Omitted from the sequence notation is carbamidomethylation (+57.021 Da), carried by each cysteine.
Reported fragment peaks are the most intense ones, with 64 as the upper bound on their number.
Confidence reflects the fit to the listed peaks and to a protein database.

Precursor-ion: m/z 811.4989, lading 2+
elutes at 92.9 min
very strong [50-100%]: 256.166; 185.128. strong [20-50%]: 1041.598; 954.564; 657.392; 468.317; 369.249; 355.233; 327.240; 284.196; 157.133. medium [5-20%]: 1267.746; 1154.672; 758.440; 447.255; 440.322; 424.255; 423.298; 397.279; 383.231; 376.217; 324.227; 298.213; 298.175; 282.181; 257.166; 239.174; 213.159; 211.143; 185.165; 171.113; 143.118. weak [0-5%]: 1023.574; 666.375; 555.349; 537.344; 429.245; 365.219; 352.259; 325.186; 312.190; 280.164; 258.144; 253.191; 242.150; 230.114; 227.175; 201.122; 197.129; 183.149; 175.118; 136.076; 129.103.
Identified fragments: {"y3 +TQK": 376.22, "y4 +A": 447.26, "y6 +PI": 657.39, "y7 +T": 758.44, "y9 +PV": 954.56, "y10 +S": 1041.60, "y11 +L": 1154.67, "b2 +AL": 185.13, "b3 +A": 256.17, "b4 +V": 355.23, "b5 +L": 468.32, "y1-H2O": 129.10, "y2-NH3": 258.14, "y4-H2O": 429.25, "y10-H2O": 1023.57, "a2": 157.13, "a4": 327.24, "a5": 440.32, "int AV-CO": 143.12, "int AV": 171.11, "int PI-CO": 183.15, "int VL-CO": 185.17, "int PV": 197.13, "int LS": 201.12, "int PI": 211.14, "int VL": 213.16, "int LL": 227.18, "int TQ": 230.11, "int LSP-H2O": 280.16, "int PIA": 282.18, "int LAV": 284.20, "int LSP": 298.18, "int TPI": 312.19, "int TPIA": 383.23, "int LAVL": 397.28}
Matches:
1. ALAVLLSPVTPIATQK (confidence 99%)
Modified residues: none | Chemical formula: C75H132N18O21 | Calculated mass: 1620.9814 Da | Share of listed intensity explained: 83% | Backbone bonds with an ion: 10 of 15 | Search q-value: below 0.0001

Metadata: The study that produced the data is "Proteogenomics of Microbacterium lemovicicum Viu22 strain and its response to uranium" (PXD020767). Origin (species): Microbacterium sp. LEw-1055. Proteins separated by SDS-PAGE, bands sliced and digested with trypsin; peptides analysed by nanoLC-MS/MS on a Q Exactive HF with a 180-min gradient. The protease here was trypsin. Run on Q Exactive HF.